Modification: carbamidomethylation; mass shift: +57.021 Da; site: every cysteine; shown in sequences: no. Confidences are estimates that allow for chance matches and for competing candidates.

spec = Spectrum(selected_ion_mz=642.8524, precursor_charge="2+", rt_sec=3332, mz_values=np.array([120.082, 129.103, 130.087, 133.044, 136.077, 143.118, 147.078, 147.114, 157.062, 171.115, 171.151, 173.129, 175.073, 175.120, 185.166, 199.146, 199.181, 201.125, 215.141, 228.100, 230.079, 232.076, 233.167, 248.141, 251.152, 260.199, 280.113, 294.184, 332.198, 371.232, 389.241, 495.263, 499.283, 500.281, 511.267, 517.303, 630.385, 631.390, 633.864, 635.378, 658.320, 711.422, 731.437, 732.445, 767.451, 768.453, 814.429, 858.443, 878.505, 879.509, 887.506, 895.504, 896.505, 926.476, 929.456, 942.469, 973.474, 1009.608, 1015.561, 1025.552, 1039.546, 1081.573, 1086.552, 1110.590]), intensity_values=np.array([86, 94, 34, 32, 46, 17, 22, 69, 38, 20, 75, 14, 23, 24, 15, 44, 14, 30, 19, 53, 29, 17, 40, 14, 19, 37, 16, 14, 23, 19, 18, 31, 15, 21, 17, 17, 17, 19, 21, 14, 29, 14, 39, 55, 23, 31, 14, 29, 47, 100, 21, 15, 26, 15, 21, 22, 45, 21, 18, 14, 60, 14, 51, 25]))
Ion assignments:
147.114 y(1) +K
332.198 y(3) +NA
495.263 y(4) +Y
658.320 y(5) +Y
858.443 y(7) +SL
973.474 y(8) +D
1086.552 y(9) +I
199.146 b(2) +VV
129.103 y(1)-H2O
130.087 y(1)-NH3
201.125 y(2)-NH3
171.151 a(2)
136.077 imm(Y)
Top hit: VVIDSLYYNAK (99%)
Molecular formula: C60H93N13O18
Theoretical neutral mass: 1283.6762 Da
Intensity explained: 31%
Bonds covered: 7 of 10
Measured neutral mass: 1283.690 Da
Residues the ladder does not order: S5-L6, N9-A10

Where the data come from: The proteins were cleaved with trypsin. The fragmentation method was HCD, and the measurements were made on Orbitrap Fusion Lumos.